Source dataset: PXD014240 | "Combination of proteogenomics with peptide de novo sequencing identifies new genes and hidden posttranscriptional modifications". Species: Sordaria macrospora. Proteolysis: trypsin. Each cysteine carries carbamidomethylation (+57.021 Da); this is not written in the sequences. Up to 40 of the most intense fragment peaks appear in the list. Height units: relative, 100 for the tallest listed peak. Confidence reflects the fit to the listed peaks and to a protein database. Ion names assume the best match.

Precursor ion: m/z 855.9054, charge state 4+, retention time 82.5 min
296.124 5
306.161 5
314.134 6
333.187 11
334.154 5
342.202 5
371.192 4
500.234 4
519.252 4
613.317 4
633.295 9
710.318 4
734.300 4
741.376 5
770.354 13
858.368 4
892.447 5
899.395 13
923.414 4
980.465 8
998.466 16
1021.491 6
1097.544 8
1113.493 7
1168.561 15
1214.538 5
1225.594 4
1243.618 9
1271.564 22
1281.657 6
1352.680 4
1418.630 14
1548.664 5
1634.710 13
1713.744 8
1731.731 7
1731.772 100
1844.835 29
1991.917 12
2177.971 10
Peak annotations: 296.124 internal PSE-H2O, 306.161 internal WF-CO, 314.134 internal PSE, 333.187 y3, 334.154 internal WF, 342.202 b3, 371.192 internal IDAA, 519.252 y5, 613.317 b6, 633.295 y6, 741.376 b7, 770.354 y7, 899.395 y8, 980.465 y9-H2O, 998.466 y9, 1097.544 b11-H2O, 1113.493 y10, 1214.538 y11, 1225.594 b12-H2O, 1243.618 b12, 1271.564 y12, 1418.630 y13, 1634.710 y15, 1713.744 y16-H2O, 1731.772 y16, 1844.835 y17, 1991.917 y18, 2177.971 y19
What it could be:
- IIDAAEQSTSVQWFLPSEFGTDVEHNADSAR - firm
PTMs: none; Molecular formula: C149H222N40O53; Calculated monoisotopic mass: 3419.5906 Da; Precursor mass error: +0.6 ppm; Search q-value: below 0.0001; Taxon: Sordaria macrospora; Precursor neutral mass: 3419.592 Da; Order not fixed by the main ion series: I1-D3, A4-E6, S8-Q12, S17-E18, A27-D28, S29-R31
Further peaks fit a co-eluting peptide: EVMALFEDAQNAVFK [z=2] - 892.447 y8, 1021.491 y9, 1168.561 y10, 1352.680 y12